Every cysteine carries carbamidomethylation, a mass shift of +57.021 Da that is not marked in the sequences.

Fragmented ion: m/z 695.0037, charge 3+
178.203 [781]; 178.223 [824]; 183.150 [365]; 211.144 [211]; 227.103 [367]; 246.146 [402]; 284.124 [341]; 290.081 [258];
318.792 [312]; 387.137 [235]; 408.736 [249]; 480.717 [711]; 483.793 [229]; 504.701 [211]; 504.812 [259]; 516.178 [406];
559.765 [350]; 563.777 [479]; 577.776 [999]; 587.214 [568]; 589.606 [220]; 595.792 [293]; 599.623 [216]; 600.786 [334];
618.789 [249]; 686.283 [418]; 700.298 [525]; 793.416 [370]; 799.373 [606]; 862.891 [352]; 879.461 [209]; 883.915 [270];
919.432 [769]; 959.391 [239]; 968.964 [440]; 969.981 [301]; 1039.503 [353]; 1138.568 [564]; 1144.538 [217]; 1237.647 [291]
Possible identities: {"LPECEAVCGKPKNPADAVQ": 0.90}
Mass error: +0.9 ppm
Share of listed intensity explained: 35%
Cleavages seen: 7 of 18
Peptide ends: one end was not made by the enzyme
Order not shown by the fragments: L1-P2, E3-A6, G9-D16
Annotated peaks: 183.150 = a2, 211.144 = b2, 246.146 = y2, 284.124 = int PAD, 516.178 = int PECE, 587.214 = int PECEA, 686.283 = int PECEAV, 700.298 = b6, 799.373 = b7, 883.915 = b16²⁺, 919.432 = b17²⁺, 959.391 = b8, 968.964 = b18²⁺

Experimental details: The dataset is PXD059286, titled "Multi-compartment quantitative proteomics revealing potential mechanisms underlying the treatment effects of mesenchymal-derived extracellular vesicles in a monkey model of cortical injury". The sample originates from Macaca mulatta. enzyme=trypsin. The fragmentation method was HCD, and the measurements were made on Orbitrap Fusion Lumos.